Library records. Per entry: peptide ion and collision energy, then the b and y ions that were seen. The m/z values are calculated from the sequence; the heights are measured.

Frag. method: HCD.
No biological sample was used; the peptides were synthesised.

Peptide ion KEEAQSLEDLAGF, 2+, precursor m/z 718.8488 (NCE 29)
166.0863 77 <y1>
223.1077 100 <y2>
258.1448 3 <b2>
294.1448 30 <y3>
337.1612 1 <b6++>
387.1874 7 <b3>
393.7032 2 <b7++>
407.2289 4 <y4>
458.2245 18 <b4>
515.7380 42 <b9++>
522.2559 3 <y5>
572.2800 18 <b10++>
586.2831 26 <b5>
607.7986 9 <b11++>
636.3093 5 <b12++>
651.2985 4 <y6>
673.3151 13 <b6>
764.3825 1 <y7>
786.3992 23 <b7>
851.4146 2 <y8>
915.4418 18 <b8>
979.4731 2 <y9>
1030.4688 95 <b9>
1143.5529 43 <b10>
1179.5529 1 <y11>
1214.5900 37 <b11>
1271.6113 11 <b12>

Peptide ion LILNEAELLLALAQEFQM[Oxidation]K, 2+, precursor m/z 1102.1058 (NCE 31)
147.1128 10 <y1>
227.1754 100 <b2>
294.1482 47 <y2>
340.2595 26 <b3>
422.2068 26 <y3>
454.3024 10 <b4>
569.2752 65 <y4>
583.3450 26 <b5>
698.3178 42 <y5>
783.4247 83 <b7>
826.3763 32 <y6>
896.5088 56 <b8>
897.4135 67 <y7>
932.4797 5 <y16++>
1009.5928 27 <b9>
1010.4976 52 <y8>
1045.5637 2 <y18++>
1081.5347 72 <y9>
1122.6769 7 <b10>
1193.7140 6 <b11>
1194.6188 60 <y10>
1307.7028 31 <y11>
1420.7869 15 <y12>
1549.8295 12 <y13>
1620.8666 8 <y14>
1863.9520 2 <y16>

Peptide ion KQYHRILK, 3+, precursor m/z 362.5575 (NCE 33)
147.1128 100 <y1>
333.7241 63 <y5++>
470.2798 68 <b7++>
529.3820 59 <y4>
666.4410 87 <y5>
829.5043 62 <y6>

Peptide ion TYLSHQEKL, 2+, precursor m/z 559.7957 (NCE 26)
265.1183 100 <b2>
378.2024 19 <b3>
427.7402 40 <y7++>
494.2484 35 <b8++>
509.2718 32 <y8++>
741.3890 83 <y6>
854.4730 98 <y7>
859.3945 25 <b7>

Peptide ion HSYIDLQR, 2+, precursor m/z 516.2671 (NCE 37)
175.1190 37 <y1>
225.0982 58 <b2>
303.1775 6 <y2>
388.1616 7 <b3>
416.2616 75 <y3>
501.2456 2 <b4>
531.2885 17 <y4>
616.2725 9 <b5>
644.3726 22 <y5>
729.3566 2 <b6>
807.4359 56 <y6>
857.4152 1 <b7>
894.4680 100 <y7>

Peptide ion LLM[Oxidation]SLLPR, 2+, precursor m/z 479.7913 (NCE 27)
175.1190 3 <y1>
227.1754 35 <b2>
249.6736 1 <y4++>
272.1717 24 <y2>
366.7073 29 <y6++>
374.2108 12 <b3>
385.2558 25 <y3>
423.2493 30 <y7++>
461.2428 6 <b4>
498.3398 15 <y4>
574.3269 4 <b5>
585.3719 73 <y5>
687.4109 1 <b6>
732.4073 100 <y6>
784.4637 1 <b7>
845.4913 9 <y7>

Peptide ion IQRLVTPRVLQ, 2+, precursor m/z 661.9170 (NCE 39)
147.0764 100 <y1>
242.1499 31 <b2>
260.1605 23 <y2>
356.2292 6 <b6++>
398.2510 33 <b3>
482.8062 78 <b8++>
511.3351 15 <b4>
532.3404 18 <b9++>
541.3456 26 <y9++>
588.8824 20 <b10++>
605.3749 11 <y10++>
610.4035 20 <b5>
612.3828 40 <y5>
711.4512 42 <b6>
713.4304 36 <y6>
812.4988 40 <y7>
925.5829 59 <y8>

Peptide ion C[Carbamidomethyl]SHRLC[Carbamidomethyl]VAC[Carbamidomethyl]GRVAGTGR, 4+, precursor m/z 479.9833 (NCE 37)
175.1190 37 <y1>
232.1404 4 <y2>
327.6606 8 <b5++>
387.2225 20 <y8++>
390.2096 23 <y4>
407.6760 8 <b6++>
461.2467 35 <y5>
467.2378 48 <y9++>
502.7563 100 <y10++>
511.6014 47 <y14+++>
541.2300 5 <b4>
552.2905 57 <y11++>
557.2877 98 <y15+++>
560.3151 32 <y6>
586.2984 94 <y16+++>
632.3059 35 <y12++>
654.3140 6 <b5>
688.8479 42 <y13++>

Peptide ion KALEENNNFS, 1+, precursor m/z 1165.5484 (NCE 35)
200.1394 20 <b2>
313.2234 43 <b3>
442.2660 58 <b4>
571.3086 100 <b5>
685.3515 73 <b6>
799.3945 58 <b7>
913.4374 69 <b8>
1060.5059 60 <b9>

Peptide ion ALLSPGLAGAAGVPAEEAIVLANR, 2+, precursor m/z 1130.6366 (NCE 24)
175.1190 3 <y1>
185.1284 6 <b2>
289.1619 7 <y2>
298.2125 8 <b3>
360.1990 14 <y3>
385.2445 14 <b4>
473.2831 21 <y4>
482.2973 1 <b5>
539.3188 7 <b6>
572.3515 14 <y5>
641.3617 1 <y12++>
652.4028 18 <b7>
685.4355 3 <y6>
723.4399 24 <b8>
756.4727 4 <y7>
780.4614 6 <b9>
804.9388 1 <y17++>
851.4985 16 <b10>
861.4809 1 <y18++>
885.5153 3 <y8>
889.9916 1 <y19++>
922.5356 18 <b11>
938.5180 100 <y20++>
979.5571 7 <b12>
982.0340 23 <y21++>
1014.5579 2 <y9>
1038.5760 3 <y22++>
1078.6255 35 <b13>
1085.5950 1 <y10>
1095.1180 1 <y23++>
1175.6783 1 <b14>
1182.6477 89 <y11>
1246.7155 1 <b15>
1281.7162 7 <y12>
1338.7375 28 <y13>
1375.7579 1 <b16>
1409.7747 19 <y14>
1480.8118 5 <y15>
1504.8005 1 <b17>
1537.8333 24 <y16>
1575.8376 1 <b18>
1608.8704 13 <y17>
1688.9218 1 <b19>
1721.9545 1 <y18>
1778.9760 1 <y19>
1787.9902 2 <b20>
1876.0287 7 <y20>
1901.0742 1 <b21>
1963.0607 1 <y21>
1972.1113 1 <b22>

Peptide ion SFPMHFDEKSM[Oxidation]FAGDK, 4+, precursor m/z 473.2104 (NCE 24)
147.1128 3 <y1>
235.1077 9 <b2>
262.1397 1 <y2>
319.1612 1 <y3>
386.1707 1 <y7++>
390.1983 1 <y4>
450.2182 1 <y8++>
476.5468 14 <y12+++>
514.7395 6 <y9++>
520.2270 4 <y13+++>
537.2667 2 <y5>
552.5779 100 <y14+++>
572.2530 2 <y10++>
601.6007 2 <y15+++>
645.7872 7 <y11++>
714.3167 13 <y12++>
771.3342 2 <y7>
779.8369 4 <y13++>

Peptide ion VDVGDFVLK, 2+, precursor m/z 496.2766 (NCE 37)
147.1128 83 <y1>
215.1026 100 <b2>
260.1969 75 <y2>
359.2653 30 <y3>
506.3337 29 <y4>
633.2878 20 <b6>
678.3821 70 <y6>
777.4505 59 <y7>
892.4775 49 <y8>